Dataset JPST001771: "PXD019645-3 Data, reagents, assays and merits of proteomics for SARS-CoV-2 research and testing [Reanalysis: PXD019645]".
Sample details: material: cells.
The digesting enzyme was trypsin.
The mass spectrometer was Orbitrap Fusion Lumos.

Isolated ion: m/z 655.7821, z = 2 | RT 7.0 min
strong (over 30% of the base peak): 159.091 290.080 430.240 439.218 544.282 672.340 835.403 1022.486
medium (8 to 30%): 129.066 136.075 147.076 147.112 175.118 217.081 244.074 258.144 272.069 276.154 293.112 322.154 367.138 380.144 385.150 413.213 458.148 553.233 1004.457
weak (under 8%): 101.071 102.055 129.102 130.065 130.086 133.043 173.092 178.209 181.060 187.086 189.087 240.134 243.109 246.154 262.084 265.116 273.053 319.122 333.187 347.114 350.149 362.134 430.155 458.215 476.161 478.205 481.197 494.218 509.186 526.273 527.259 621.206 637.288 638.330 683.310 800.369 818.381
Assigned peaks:
m/z 835.403: y7
m/z 672.340: y6
m/z 159.091: W immonium
m/z 430.240: y4
m/z 544.282: y5
m/z 290.080: b2
m/z 458.148: b3-H2O
m/z 136.075: Y immonium
m/z 272.069: b2-H2O
m/z 413.213: y4-NH3
m/z 175.118: y1
m/z 322.154: WY-CO internal
m/z 1004.457: y8-NH3
m/z 262.084: a2
m/z 319.122: C(cam)W-CO internal
m/z 527.259: y5-NH3
m/z 818.381: y7-NH3
m/z 476.161: b3
m/z 347.114: C(cam)W internal
m/z 333.187: y3
m/z 246.154: y2
m/z 102.055: a1
m/z 350.149: WY internal
m/z 478.205: WYQ internal
m/z 621.206: b4-H2O
m/z 133.043: C(cam) immonium
m/z 526.273: y5-H2O
m/z 101.071: Q immonium
m/z 243.109: QN internal
Top hit: EC(cam)WYQNPSAR [firm, 99%]
Mods: carbamidomethylation on C2
Calculated mass: 1309.5510 Da
Share of listed intensity explained: 65%
Bonds covered: 8 of 9
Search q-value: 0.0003
Observed mass: 1309.550 Da